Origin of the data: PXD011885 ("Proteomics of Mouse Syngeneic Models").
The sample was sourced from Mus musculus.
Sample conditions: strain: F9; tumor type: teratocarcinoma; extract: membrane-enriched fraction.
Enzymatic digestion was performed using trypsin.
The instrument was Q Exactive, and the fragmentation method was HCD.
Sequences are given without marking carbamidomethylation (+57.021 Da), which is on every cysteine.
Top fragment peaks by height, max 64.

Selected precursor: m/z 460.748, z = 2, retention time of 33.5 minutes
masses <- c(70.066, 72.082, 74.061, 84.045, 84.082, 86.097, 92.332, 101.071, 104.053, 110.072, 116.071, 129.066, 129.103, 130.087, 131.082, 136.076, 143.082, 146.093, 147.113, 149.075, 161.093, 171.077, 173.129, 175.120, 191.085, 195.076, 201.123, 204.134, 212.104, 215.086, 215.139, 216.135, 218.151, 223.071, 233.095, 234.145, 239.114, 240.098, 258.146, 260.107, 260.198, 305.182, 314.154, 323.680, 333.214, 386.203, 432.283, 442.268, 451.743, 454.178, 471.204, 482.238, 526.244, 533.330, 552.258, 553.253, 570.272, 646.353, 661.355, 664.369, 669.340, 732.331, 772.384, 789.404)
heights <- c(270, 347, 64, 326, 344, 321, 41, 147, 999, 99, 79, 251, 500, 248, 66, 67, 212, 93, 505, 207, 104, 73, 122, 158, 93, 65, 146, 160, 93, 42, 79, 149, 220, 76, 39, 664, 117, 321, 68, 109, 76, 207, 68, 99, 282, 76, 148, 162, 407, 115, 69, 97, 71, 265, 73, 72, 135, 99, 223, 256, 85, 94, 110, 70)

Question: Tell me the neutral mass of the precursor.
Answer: Subtract 1.00728 from the m/z and multiply the result by 2: 919.481 Da.

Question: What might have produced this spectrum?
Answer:
1. QQMTVVSK, 99%

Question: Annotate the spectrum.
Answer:
Imm-V 72.082
Imm-T 74.061
Imm-Q-NH3 84.045
Imm-K-NH3 84.082
a1+ 101.071
Imm-M 104.053
y1-H2O+ 129.103
y1-NH3+ 130.087
y1+ 147.113
internal TV-CO 173.129
internal TV 201.123
internal MT-H2O 215.086
y2-H2O+ 216.135
internal MT 233.095
y2+ 234.145
b2-H2O+ 239.114
b2-NH3+ 240.098
internal QM 260.107
y3+ 333.214
y4+ 432.283
prec-H2O++ 451.743
b4-H2O+ 471.204
y5+ 533.330
b5-H2O+ 570.272
y6+ 664.369
b6-H2O+ 669.340

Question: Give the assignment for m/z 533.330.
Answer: Ion y5+ is the peak at m/z 533.330: the last 5 residues (TVVSK), charge 1+.

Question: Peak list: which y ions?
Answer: y1, y2, y3, y4, y5 and y6.

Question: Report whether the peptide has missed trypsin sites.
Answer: None present.